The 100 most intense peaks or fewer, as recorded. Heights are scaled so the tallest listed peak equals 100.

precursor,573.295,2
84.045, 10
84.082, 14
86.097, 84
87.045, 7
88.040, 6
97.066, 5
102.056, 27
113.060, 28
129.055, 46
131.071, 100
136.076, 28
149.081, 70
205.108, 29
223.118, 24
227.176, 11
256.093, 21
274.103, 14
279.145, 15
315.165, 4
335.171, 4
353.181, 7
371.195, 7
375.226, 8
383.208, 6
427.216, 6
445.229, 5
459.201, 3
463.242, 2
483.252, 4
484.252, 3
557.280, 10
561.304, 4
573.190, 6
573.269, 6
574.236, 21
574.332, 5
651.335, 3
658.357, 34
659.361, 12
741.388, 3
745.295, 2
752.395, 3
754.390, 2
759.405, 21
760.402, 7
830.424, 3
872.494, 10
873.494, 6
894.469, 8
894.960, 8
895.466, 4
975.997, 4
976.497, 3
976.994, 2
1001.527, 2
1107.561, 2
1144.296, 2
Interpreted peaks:
86.097  L/I immonium
658.357  y5
102.056  E immonium
256.093  b3-H2O
759.405  y6
274.103  b3
84.082  K-NH3 immonium
659.361  y5+i
872.494  y7
84.045  E-H2O immonium
375.226  y3
371.195  y6-H2O²⁺
760.402  y6+i
383.208  internal PWV
873.494  y7+i
561.304  y4
741.388  y6-H2O
1001.527  y8
Sequences that fit:
1) GSELTPWVEK 0.99
Mods: none
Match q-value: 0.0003
Protein: Replication factor C subunit 3, putative (PF3D7_1463200, Q8IKK4)
Residues: 9-18
Taxon: Plasmodium falciparum
Order not shown by the fragments: G1-S2, V8-K10

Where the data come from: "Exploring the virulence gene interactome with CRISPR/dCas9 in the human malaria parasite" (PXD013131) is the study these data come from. The sample comes from Plasmodium falciparum 3D7. The peptides result from digestion with trypsin. MS instrument: Q Exactive HF-X | fragmentation: HCD.